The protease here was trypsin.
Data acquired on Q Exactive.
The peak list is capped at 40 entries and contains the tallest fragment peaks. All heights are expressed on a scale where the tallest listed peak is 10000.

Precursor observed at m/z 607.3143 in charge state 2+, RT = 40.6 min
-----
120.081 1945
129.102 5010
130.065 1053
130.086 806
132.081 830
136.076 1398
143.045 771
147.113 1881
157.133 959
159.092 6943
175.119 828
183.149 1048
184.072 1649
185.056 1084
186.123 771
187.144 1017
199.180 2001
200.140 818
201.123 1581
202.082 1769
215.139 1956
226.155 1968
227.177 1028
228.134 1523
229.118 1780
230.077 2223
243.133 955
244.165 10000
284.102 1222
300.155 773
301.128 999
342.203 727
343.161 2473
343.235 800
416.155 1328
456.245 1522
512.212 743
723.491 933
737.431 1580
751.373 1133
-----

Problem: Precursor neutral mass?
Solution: In daltons, 1212.614, from (m/z − 1.00728) × 2.

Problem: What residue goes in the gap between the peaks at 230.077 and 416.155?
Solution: Taking the difference yields 186.078, in agreement with tryptophan (W), residue mass 186.079.

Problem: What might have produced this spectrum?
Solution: NDWNIDLVPK
Estimated probability: 99%

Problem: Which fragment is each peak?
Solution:
y1-H2O+: 129.102
y1-NH3+: 130.086
y1+: 147.113
W immonium: 159.092
a2+: 202.082
y2-H2O+: 226.155
b2+: 230.077
y2+: 244.165
int. IDL: 342.203
int. NID: 343.161
y3+: 343.235
b3+: 416.155
int. NIDL: 456.245

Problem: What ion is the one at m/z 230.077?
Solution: The peak at m/z 230.077 is assigned to b2+, which represents the first 2 residues (ND), charge 1+.

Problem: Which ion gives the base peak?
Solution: What appears at m/z 244.165 is y2+, namely the last 2 residues (PK), charge 1+.

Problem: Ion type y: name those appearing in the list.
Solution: y1, y2 and y3.